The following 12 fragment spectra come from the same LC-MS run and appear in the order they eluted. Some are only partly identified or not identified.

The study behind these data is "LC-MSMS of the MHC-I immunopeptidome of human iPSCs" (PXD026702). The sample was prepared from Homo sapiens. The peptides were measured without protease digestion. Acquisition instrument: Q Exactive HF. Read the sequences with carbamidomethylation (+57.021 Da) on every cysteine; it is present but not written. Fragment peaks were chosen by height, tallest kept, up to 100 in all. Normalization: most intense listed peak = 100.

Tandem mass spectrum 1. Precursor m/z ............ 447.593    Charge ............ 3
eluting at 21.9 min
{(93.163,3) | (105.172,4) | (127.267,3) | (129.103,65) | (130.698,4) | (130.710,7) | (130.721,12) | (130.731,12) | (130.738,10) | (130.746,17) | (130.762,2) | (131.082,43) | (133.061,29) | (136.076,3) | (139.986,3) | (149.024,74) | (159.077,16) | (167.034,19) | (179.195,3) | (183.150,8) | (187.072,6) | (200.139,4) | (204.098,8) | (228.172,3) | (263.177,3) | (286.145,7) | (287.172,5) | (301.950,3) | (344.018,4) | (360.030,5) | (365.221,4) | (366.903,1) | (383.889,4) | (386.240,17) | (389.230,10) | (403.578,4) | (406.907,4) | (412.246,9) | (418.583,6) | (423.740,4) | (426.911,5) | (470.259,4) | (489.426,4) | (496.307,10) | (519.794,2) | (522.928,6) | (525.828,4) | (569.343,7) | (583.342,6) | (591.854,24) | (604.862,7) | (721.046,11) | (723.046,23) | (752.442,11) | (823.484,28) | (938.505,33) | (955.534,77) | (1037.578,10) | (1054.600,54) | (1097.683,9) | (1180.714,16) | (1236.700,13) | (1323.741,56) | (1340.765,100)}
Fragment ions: 131.082 is a2, 133.061 is y1, 159.077 is b2, 187.072 is y2-NH3, 204.098 is y2, 287.172 is b3, 365.221 is y6²⁺, 386.240 is b4, 418.583 is y11³⁺, 496.307 is b9-H2O²⁺, 569.343 is b10²⁺, 583.342 is y10-NH3²⁺, 591.854 is y10²⁺, 604.862 is b11²⁺, 752.442 is int. PERKLQ, 938.505 is y8-NH3, 955.534 is y8, 1037.578 is y9-NH3, 1054.600 is y9, 1236.700 is y11-NH3, 1340.765 is precursor
Proposed sequence: SAKVPERKLQAN (near certain, 99%)

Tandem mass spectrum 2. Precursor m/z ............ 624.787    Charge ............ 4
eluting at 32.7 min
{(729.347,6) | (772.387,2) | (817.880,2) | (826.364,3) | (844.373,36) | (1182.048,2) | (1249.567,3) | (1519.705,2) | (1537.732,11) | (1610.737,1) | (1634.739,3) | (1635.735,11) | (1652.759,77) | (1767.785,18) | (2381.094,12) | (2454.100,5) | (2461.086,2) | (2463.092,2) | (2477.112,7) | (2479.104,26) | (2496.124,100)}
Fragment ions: 729.347 is b5, 817.880 is y16-H2O²⁺, 826.364 is b6-H2O, 844.373 is b6, 1182.048 is b21²⁺, 1634.739 is y16-H2O, 1635.735 is y16-NH3, 1652.759 is y16, 1767.785 is y17, 2496.124 is precursor
Proposed sequence: (ac)-MQRRDDPAARMSRSSGRSGSMD (toss-up, 60%)

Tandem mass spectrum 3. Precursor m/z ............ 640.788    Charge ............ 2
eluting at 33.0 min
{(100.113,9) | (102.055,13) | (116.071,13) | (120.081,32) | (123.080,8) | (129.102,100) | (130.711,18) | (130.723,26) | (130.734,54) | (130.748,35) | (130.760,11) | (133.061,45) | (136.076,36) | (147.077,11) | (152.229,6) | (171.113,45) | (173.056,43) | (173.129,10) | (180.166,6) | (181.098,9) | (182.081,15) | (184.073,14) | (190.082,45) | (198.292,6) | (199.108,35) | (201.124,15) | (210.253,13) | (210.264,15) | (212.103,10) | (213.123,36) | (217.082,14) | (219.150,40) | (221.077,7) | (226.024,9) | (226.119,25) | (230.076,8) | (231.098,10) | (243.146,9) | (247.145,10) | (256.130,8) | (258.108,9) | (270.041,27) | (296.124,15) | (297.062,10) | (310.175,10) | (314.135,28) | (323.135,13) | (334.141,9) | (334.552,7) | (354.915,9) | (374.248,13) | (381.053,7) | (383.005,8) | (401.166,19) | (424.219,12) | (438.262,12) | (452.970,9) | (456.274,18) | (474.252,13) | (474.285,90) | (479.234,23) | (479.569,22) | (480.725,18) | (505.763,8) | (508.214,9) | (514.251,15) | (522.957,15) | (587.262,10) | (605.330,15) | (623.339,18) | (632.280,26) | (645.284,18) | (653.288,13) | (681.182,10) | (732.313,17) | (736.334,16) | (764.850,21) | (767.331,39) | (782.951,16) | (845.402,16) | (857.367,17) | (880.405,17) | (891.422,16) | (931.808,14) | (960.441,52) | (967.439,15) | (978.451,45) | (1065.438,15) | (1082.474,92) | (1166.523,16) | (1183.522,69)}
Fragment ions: 102.055 is E immonium, 133.061 is y1, 136.076 is Y immonium, 171.113 is a2, 173.056 is y2-NH3, 181.098 is b2-H2O, 190.082 is y2, 199.108 is b2, 296.124 is b3-H2O, 314.135 is b3, 401.166 is b4, 514.251 is b5, 880.405 is y8, 967.439 is y9, 1065.438 is y10-NH3, 1082.474 is y10
Proposed sequence: TPDSLSPETYGN (very likely, 95%)
Further peaks fit a co-eluting peptide: PTDSLNNDNKY (2+), giving 182.081 is y1, 310.175 is y2, 424.219 is y3, 653.288 is y5, 767.331 is y6, 857.367 is b8, 1183.522 is y10

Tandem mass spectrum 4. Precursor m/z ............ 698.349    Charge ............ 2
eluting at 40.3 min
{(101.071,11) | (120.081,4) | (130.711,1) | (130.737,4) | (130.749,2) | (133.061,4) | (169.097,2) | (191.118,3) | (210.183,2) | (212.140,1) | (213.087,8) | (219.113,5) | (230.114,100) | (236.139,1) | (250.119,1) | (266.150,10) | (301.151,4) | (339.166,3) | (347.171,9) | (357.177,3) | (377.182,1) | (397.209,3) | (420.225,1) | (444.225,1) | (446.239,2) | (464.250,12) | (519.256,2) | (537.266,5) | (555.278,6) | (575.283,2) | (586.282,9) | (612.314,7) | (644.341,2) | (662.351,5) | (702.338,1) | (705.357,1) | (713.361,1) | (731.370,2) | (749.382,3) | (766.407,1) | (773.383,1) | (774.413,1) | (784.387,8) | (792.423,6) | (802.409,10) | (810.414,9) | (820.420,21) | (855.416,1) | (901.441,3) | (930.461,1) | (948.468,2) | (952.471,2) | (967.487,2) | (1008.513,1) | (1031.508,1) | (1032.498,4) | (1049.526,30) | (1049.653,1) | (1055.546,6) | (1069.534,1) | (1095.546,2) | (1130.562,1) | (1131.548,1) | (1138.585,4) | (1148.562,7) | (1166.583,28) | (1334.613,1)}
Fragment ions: 101.071 is Q immonium, 120.081 is F immonium, 133.061 is y1, 169.097 is int. PA, 191.118 is a2, 213.087 is y2-NH3, 219.113 is b2, 230.114 is y2, 266.150 is int. PPA, 301.151 is y3, 347.171 is b3, 357.177 is int. PTSA, 397.209 is int. PTPT, 444.225 is b4, 464.250 is int. PPAPT, 555.278 is int. PTPTSA, 586.282 is y6, 612.314 is b6, 784.387 is y8, 810.414 is b8, 855.416 is y9, 952.471 is y10, 1008.513 is b10, 1031.508 is y11-H2O, 1032.498 is y11-NH3, 1049.526 is y11, 1095.546 is b11, 1138.585 is a12, 1166.583 is b12
Proposed sequence: FAQPPAPTPTSAPN (near certain, 99%)

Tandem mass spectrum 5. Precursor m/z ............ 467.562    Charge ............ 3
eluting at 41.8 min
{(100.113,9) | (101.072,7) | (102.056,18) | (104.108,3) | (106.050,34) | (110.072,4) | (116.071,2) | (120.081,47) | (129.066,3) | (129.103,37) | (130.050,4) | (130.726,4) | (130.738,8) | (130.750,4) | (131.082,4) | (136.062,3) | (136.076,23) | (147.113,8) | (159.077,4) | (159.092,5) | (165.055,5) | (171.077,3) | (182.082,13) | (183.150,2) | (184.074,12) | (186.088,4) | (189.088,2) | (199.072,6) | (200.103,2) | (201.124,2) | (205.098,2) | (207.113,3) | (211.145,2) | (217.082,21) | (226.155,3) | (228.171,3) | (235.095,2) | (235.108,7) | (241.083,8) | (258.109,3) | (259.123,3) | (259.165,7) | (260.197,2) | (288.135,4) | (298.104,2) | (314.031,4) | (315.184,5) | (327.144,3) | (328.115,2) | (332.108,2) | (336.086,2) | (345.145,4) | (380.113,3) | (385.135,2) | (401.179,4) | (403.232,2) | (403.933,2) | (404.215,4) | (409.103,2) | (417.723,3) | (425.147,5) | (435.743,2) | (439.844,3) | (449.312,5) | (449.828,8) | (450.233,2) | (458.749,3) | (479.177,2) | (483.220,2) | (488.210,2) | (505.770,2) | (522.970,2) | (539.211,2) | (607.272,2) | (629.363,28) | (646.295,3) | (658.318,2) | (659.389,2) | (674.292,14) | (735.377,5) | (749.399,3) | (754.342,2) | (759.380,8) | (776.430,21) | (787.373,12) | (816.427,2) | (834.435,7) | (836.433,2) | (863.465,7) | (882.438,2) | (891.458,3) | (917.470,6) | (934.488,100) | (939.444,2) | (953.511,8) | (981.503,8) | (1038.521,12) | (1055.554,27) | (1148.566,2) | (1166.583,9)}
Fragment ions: 101.072 is Q immonium, 102.056 is E immonium, 106.050 is y1, 120.081 is F immonium, 211.145 is b2-NH3, 217.082 is y2-H2O, 228.171 is b2, 235.095 is y2, 332.108 is int. SED, 345.145 is y3-H2O, 417.723 is b7²⁺, 479.177 is int. FSED, 816.427 is b7-H2O, 834.435 is b7, 953.511 is a8, 981.503 is b8, 1038.521 is b9, 1148.566 is b10-H2O, 1166.583 is b10
Proposed sequence: VKKFSEDFGQES (near certain, 99%)

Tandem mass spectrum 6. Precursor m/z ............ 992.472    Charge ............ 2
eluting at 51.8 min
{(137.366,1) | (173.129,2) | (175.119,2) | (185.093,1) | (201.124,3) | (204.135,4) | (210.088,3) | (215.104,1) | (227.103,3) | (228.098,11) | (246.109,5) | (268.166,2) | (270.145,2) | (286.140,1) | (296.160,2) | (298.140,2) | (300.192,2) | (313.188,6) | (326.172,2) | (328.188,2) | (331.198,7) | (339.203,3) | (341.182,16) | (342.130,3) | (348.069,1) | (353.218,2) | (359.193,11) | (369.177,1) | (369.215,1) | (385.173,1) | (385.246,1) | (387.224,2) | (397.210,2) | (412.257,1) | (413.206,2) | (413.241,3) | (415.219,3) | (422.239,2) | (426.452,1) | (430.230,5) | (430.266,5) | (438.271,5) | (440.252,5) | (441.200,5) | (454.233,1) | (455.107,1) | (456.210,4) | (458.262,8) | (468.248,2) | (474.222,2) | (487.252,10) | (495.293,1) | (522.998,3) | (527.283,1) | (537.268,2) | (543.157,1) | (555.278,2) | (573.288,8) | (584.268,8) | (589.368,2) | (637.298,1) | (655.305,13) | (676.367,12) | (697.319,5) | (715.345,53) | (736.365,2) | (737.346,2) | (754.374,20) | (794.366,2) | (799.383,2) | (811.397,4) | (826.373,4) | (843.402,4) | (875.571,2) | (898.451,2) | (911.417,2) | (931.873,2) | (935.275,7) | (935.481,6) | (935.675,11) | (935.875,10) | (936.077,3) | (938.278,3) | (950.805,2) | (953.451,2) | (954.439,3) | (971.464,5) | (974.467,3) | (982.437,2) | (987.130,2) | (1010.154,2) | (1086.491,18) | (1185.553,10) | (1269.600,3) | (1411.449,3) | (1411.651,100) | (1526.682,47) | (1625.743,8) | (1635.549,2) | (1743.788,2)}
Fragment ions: 173.129 is int. SL-CO, 201.124 is int. SL, 204.135 is y2, 215.104 is int. VD, 227.103 is int. PE, 228.098 is b3-H2O, 246.109 is b3, 300.192 is int. SLV, 326.172 is int. PEV, 328.188 is int. LVD, 331.198 is a4, 341.182 is b4-H2O, 342.130 is int. DPE, 359.193 is b4, 387.224 is int. SSLV, 413.206 is y4-NH3, 415.219 is int. SLVD, 430.230 is y4, 430.266 is a5, 440.252 is b5-H2O, 441.200 is int. VDPE, 458.262 is b5, 487.252 is y5, 555.278 is b6-H2O, 573.288 is b6, 697.319 is y13-H2O²⁺, 715.345 is y7, 799.383 is b8, 826.373 is y8-NH3, 843.402 is y8, 898.451 is b9, 953.451 is y9-H2O, 954.439 is y9-NH3, 971.464 is y9, 1086.491 is y10, 1185.553 is y11, 1269.600 is b12, 1411.651 is y13, 1526.682 is y14, 1625.743 is y15
Proposed sequence: ASSLVDPEVDQQPMGPEGK (near certain, 99%)

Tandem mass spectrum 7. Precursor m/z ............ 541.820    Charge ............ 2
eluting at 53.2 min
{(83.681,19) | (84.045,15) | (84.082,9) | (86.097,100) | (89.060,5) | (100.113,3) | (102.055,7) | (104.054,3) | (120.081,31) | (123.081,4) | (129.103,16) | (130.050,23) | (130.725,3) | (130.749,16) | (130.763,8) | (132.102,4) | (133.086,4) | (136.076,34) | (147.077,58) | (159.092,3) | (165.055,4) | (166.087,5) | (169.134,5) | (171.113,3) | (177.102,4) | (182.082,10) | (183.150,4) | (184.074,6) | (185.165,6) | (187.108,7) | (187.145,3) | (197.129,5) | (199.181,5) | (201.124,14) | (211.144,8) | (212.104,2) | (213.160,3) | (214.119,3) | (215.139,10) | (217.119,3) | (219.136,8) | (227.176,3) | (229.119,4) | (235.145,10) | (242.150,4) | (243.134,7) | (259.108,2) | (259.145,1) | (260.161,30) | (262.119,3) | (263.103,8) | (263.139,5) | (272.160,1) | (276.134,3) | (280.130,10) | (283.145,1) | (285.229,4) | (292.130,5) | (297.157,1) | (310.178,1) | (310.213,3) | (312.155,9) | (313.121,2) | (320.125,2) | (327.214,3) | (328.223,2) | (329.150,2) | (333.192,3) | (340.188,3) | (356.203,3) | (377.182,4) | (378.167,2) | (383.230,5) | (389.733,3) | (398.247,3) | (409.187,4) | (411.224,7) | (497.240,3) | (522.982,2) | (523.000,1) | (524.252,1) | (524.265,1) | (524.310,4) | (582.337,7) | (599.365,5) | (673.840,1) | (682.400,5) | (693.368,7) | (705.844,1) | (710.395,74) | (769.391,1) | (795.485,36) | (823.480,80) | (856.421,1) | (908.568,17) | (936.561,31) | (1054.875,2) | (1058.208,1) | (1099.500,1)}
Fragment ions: 84.045 is Q-NH3 immonium, 86.097 is L/I immonium, 130.050 is y1-NH3, 147.077 is y1, 171.113 is b2, 199.181 is int. IL-CO, 227.176 is int. IL, 242.150 is y2-H2O, 243.134 is y2-NH3, 260.161 is y2, 297.157 is int. PAQ, 327.214 is b3, 582.337 is b6, 682.400 is a7, 693.368 is b7-NH3, 710.395 is b7, 795.485 is a8, 823.480 is b8, 908.568 is a9, 936.561 is b9
Proposed sequence: AVRSPAQILQ (near certain, 99%)

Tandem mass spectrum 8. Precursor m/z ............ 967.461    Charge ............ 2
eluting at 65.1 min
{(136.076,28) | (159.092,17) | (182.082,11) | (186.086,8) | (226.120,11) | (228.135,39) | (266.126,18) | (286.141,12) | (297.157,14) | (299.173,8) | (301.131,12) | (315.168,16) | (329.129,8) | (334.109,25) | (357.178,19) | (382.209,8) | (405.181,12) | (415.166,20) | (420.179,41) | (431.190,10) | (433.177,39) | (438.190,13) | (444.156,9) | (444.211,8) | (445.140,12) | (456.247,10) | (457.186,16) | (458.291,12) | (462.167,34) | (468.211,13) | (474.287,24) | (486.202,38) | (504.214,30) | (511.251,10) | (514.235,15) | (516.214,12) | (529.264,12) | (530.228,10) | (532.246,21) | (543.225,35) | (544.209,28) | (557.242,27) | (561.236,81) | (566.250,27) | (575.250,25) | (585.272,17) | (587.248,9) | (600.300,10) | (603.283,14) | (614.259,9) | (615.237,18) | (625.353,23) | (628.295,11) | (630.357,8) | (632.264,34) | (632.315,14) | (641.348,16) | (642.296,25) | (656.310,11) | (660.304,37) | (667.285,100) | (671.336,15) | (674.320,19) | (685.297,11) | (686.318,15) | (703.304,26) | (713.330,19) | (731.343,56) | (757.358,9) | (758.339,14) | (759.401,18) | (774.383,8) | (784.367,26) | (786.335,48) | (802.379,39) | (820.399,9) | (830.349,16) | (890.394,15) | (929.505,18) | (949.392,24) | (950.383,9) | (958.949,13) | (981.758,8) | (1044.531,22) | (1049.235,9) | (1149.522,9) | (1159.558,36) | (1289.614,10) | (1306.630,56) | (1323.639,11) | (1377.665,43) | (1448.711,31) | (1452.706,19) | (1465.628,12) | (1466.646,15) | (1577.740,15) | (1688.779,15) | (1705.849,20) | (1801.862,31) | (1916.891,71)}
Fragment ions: 228.135 is y2-H2O, 286.141 is int. DAV, 357.178 is b3, 444.211 is int. DKEA, 456.247 is y8-H2O²⁺, 468.211 is b4-H2O, 600.300 is a6, 628.295 is b6, 630.357 is y5, 757.358 is b7-H2O, 758.339 is b7-NH3, 759.401 is y6, 890.394 is b8, 929.505 is y8, 958.949 is precursor-NH3²⁺, 1044.531 is y9, 1159.558 is y10, 1289.614 is y11-NH3, 1306.630 is y11, 1377.665 is y12, 1448.711 is y13, 1577.740 is y14, 1688.779 is b15, 1705.849 is y15, 1801.862 is b16
Proposed sequence: (ac)-ADKEAAFDDAVEERVIN (near certain, 99%)

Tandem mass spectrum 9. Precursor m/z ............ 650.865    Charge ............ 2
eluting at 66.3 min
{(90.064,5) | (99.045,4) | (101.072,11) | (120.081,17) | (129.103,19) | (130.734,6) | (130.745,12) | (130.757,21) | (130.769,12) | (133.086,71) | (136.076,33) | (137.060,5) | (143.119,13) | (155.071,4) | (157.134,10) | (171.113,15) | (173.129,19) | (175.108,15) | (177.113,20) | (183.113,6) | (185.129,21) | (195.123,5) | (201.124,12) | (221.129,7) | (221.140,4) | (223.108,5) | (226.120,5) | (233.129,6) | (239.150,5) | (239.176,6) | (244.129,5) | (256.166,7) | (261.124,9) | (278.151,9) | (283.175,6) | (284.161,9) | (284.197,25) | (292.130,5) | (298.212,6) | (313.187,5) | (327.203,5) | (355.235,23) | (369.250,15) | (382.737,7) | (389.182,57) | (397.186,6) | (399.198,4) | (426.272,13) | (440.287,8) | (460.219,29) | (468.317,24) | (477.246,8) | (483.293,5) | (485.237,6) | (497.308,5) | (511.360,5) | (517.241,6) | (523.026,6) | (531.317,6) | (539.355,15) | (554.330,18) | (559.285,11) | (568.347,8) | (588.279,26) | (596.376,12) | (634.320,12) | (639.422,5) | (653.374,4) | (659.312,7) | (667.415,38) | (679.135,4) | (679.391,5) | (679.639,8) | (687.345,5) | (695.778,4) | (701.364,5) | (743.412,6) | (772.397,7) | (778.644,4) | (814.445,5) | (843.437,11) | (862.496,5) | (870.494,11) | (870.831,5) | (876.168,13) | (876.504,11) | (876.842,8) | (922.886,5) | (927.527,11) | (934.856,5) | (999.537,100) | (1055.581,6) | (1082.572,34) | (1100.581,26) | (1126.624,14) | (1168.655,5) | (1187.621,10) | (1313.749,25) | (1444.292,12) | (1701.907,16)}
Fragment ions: 101.072 is Q immonium, 136.076 is Y immonium, 157.134 is a2, 175.108 is y2, 185.129 is b2, 226.120 is int. GAP, 256.166 is int. ALA, 284.197 is b3, 313.187 is int. ALAG, 355.235 is b4, 389.182 is int. PYQ, 460.219 is int. APYQ, 468.317 is b5, 511.360 is a6, 539.355 is b6, 559.285 is int. PYQAV, 596.376 is b7, 634.320 is y6, 639.422 is a8, 667.415 is b8, 927.527 is b10, 1055.581 is b11, 1126.624 is b12
Proposed sequence: LAVALAGAPYQAVG (near certain, 99%)

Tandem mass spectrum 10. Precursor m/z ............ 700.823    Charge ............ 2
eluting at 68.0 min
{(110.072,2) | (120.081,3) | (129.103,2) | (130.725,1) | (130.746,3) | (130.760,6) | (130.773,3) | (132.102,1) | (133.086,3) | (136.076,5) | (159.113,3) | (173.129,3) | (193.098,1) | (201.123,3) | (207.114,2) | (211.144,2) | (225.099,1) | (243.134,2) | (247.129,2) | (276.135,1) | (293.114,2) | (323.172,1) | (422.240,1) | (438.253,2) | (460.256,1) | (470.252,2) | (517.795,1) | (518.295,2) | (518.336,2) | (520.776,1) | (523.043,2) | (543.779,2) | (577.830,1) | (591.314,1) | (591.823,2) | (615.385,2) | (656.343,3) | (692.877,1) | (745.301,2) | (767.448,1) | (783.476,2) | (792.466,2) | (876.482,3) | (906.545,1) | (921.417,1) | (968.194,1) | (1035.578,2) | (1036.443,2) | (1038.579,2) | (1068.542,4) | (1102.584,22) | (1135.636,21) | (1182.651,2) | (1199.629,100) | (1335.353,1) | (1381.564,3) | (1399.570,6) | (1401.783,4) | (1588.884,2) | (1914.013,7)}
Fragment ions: 132.102 is y1, 136.076 is Y immonium, 207.114 is a2, 247.129 is y2, 656.343 is b6, 745.301 is y6
Proposed sequence: AYPPQVYGYDDL (very likely, 90%)

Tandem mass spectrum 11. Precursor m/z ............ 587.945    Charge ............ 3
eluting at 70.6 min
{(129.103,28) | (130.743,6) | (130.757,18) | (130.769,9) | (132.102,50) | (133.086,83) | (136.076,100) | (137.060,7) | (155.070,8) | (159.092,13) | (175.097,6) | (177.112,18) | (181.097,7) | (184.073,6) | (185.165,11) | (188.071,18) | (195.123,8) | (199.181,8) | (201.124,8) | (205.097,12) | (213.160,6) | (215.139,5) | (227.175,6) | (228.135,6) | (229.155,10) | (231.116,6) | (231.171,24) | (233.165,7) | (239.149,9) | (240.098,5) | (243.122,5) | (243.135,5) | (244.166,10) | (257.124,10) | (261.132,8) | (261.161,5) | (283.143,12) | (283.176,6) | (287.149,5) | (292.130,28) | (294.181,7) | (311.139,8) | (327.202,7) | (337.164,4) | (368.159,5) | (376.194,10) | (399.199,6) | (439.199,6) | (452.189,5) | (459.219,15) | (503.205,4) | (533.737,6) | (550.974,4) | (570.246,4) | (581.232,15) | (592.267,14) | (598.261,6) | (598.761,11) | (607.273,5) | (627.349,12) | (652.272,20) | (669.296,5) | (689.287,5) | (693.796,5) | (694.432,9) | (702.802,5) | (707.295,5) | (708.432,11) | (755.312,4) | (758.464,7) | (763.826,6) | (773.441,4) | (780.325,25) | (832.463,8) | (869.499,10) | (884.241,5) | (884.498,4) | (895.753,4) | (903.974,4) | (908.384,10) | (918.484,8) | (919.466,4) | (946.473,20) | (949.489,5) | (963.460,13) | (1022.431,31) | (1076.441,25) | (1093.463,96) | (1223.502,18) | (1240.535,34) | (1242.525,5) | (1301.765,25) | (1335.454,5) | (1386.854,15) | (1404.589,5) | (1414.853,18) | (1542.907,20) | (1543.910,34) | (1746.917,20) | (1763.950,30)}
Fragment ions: 132.102 is y1, 136.076 is Y immonium, 213.160 is y2-H2O, 231.171 is y2, 337.164 is b3, 439.199 is int. FYQ, 452.189 is b4, 503.205 is b9-NH3²⁺, 581.232 is b5, 652.272 is b6, 693.796 is b12-NH3²⁺, 780.325 is b7, 908.384 is b8, 1022.431 is b9, 1076.441 is b10-NH3, 1093.463 is b10, 1223.502 is b11-NH3, 1240.535 is b11
Proposed sequence: AQHDEAQQNAFYQVL (near certain, 99%)

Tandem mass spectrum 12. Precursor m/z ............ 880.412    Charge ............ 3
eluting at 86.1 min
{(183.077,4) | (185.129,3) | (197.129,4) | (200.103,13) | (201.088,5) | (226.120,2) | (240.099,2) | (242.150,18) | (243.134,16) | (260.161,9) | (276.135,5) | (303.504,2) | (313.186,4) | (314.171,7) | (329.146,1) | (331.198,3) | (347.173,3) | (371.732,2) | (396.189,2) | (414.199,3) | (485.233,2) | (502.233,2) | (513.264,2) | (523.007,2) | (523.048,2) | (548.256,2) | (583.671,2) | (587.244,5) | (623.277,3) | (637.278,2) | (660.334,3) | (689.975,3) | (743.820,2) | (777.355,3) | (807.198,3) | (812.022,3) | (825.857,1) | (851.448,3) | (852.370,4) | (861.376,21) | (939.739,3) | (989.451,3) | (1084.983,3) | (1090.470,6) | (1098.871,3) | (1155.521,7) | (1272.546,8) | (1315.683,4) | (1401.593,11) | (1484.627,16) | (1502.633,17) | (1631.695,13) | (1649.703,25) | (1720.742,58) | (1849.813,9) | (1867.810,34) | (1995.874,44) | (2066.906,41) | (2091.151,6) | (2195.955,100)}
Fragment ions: 183.077 is int. AE-H2O, 185.129 is int. IA, 200.103 is int. QA, 201.088 is int. AE, 242.150 is y2-H2O, 243.134 is y2-NH3, 260.161 is y2, 276.135 is int. FQ, 313.186 is y3-H2O, 314.171 is y3-NH3, 329.146 is int. QAE, 331.198 is y3, 347.173 is int. AFQ, 587.244 is b10²⁺, 1272.546 is b11, 1401.593 is b12, 1484.627 is b13-H2O, 1502.633 is b13, 1631.695 is b14-H2O, 1649.703 is b14, 1720.742 is b15, 1849.813 is b16-H2O, 1867.810 is b16, 1995.874 is b17, 2066.906 is b18, 2195.955 is b19
Proposed sequence: PEEVHHGEEEVETFAFQAEIAQL (likely, 70%); alternatively EPEVHHGEEEVETFAFQAEIAQL (long shot, 30%)
These differ by one swap of neighbours.